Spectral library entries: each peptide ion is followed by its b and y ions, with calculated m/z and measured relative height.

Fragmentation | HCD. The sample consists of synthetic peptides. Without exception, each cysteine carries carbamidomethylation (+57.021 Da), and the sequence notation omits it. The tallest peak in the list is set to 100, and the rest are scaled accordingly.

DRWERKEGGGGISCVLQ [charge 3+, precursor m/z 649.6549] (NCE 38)
147.076 100 y1
260.160 40 y2
272.135 6 b2
372.183 2 b5 2+
436.230 4 b6 2+
500.752 3 b7 2+
529.262 2 b8 2+
557.773 3 b9 2+
586.284 3 b10 2+
587.257 6 b4
614.794 34 b11 2+
671.337 16 b12 2+
714.853 22 b13 2+
743.358 4 b5
794.868 25 b14 2+
844.402 15 b15 2+
871.453 1 b6
900.944 4 b16 2+

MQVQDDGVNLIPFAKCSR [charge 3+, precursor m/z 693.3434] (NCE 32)
175.119 2 y1
260.106 35 b2
359.175 6 b3
384.695 1 y6 2+
422.182 3 y3
433.221 17 y7 2+
489.763 1 y8 2+
550.277 4 y4
603.327 2 y10 2+
621.314 6 y5
681.372 3 y12 2+
738.885 2 y13 2+
768.382 5 y6
774.309 3 b7
796.398 4 y14 2+
860.428 5 y15 2+
865.435 100 y7
873.377 3 b8
909.962 7 y16 2+
978.519 10 y8
987.420 5 b9
1091.603 4 y9
1100.504 3 b10
1205.646 6 y10
1361.736 2 y12
1591.790 1 y14

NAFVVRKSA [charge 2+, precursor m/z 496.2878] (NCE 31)
177.087 8 y2
186.087 63 b2
280.679 1 y5 2+
305.182 3 y3
330.214 7 y6 2+
333.156 56 b3
403.748 74 y7 2+
432.224 8 b4
439.266 41 y8 2+
451.764 10 b8 2+
461.283 18 y4
560.352 59 y5
659.420 92 y6
687.394 3 b6
806.488 100 y7
815.489 5 b7
877.525 6 y8

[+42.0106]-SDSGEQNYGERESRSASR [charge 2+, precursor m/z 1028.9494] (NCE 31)
175.119 7 y1
262.151 2 y2
332.109 1 b3
333.188 3 y3
420.220 8 y4
518.173 3 b5
567.784 1 y10 2+
576.321 2 y5
649.316 7 y11 2+
663.353 9 y6
706.337 3 y12 2+
770.367 14 y13 2+
792.396 4 y7
819.343 2 b14 2+
834.888 1 y14 2+
862.859 1 b15 2+
863.399 2 y15 2+
906.915 100 y16 2+
923.338 2 b8
941.894 24 b17 2+
948.497 3 y8
964.428 4 y17 2+
1265.503 4 b11
1394.546 6 b12

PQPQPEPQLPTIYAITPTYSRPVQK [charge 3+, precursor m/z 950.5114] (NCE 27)
147.113 4 y1
226.119 100 b2
451.230 20 b4
538.298 17 y9 2+
588.822 20 y10 2+
677.325 15 b6
714.426 3 y6
762.414 7 y13 2+
877.489 5 y7
902.437 4 b8
918.007 7 y16 2+
978.537 4 y8
1015.521 26 b9
1075.589 63 y9
1087.104 28 y19 2+
1176.637 32 y10
1200.152 60 y21 2+
1213.621 6 b11
1289.721 12 y11
1312.708 34 y23 2+
1326.705 9 b12
1360.758 8 y12
1523.822 7 y13
1560.806 5 b14
1673.890 4 b15

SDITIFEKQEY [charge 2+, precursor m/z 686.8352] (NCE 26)
182.081 39 y1
203.066 9 b2
316.150 36 b3
417.198 49 b4
439.182 4 y3
530.282 13 b5
567.277 22 y4
596.298 14 b10 2+
696.320 23 y5
806.393 7 b7
843.388 100 y6
956.472 36 y7
1057.520 52 y8
1062.547 19 b9
1170.604 4 y9
1191.589 24 b10

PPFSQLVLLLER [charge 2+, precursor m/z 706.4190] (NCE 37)
175.119 62 y1
195.113 14 b2
304.162 12 y2
342.181 15 b3
417.246 18 y3
429.213 13 b4
530.330 28 y4
557.272 12 b5
643.414 57 y5
657.893 13 y11 2+
670.356 16 b6
742.482 72 y6
769.424 15 b7
855.566 58 y7
882.508 13 b8
983.625 29 y8
995.592 6 b9
1070.657 100 y9
1217.725 60 y10
1314.778 48 y11